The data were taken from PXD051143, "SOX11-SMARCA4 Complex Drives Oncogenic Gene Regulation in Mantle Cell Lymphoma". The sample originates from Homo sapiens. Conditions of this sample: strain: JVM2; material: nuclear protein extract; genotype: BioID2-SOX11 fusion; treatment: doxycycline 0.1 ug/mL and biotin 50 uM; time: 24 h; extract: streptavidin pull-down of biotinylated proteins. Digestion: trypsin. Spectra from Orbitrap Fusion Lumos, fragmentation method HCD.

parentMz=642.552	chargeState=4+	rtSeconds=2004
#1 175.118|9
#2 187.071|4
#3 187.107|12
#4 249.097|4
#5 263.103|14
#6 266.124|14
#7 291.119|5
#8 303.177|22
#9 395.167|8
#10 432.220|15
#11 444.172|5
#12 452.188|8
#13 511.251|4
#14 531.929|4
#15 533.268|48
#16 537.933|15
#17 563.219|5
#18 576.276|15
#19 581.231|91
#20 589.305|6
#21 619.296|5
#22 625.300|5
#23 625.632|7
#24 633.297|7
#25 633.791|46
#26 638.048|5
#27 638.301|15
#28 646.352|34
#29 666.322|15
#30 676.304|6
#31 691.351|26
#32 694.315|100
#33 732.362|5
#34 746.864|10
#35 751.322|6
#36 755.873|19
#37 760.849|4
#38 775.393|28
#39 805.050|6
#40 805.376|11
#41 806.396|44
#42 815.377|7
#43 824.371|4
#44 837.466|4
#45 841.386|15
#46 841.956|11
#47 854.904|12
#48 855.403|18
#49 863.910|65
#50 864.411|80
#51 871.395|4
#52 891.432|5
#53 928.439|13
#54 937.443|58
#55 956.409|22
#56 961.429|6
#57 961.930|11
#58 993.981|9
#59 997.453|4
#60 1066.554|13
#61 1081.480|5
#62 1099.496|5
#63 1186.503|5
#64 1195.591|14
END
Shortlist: {"HQEGEIFDTEK[Carboxymethyl]EKYEITEQR": "more likely than not"}
Fragment assignments: 175.118 (y1), 187.071 (internal EG), 249.097 (b2-NH3), 263.103 (internal FD), 266.124 (b2), 291.119 (b5++), 303.177 (y2), 395.167 (b3), 432.220 (y3), 444.172 (internal QEGE), 452.188 (b4), 533.268 (y4), 537.933 (y12+++), 563.219 (b5-H2O), 576.276 (y13+++), 581.231 (b5), 625.300 (y14+++), 625.632 (y14+++ iso1), 638.048 (p-H2O++++), 638.301 (p-NH3++++), 646.352 (y5), 666.322 (a6), 676.304 (b6-H2O), 691.351 (y10++), 694.315 (b6), 746.864 (y11-H2O++), 751.322 (b12++), 755.873 (y11++), 775.393 (y6), 806.396 (y12++), 815.377 (b13++), 841.386 (b7), 854.904 (y13-H2O++), 855.403 (y13-NH3++), 863.910 (y13++), 864.411 (y13++ iso1), 928.439 (y14-H2O++), 937.443 (y14++), 956.409 (b8), 961.429 (b15++), 961.930 (b15++ iso1), 993.981 (y15++), 1066.554 (y8), 1186.503 (b10), 1195.591 (y9)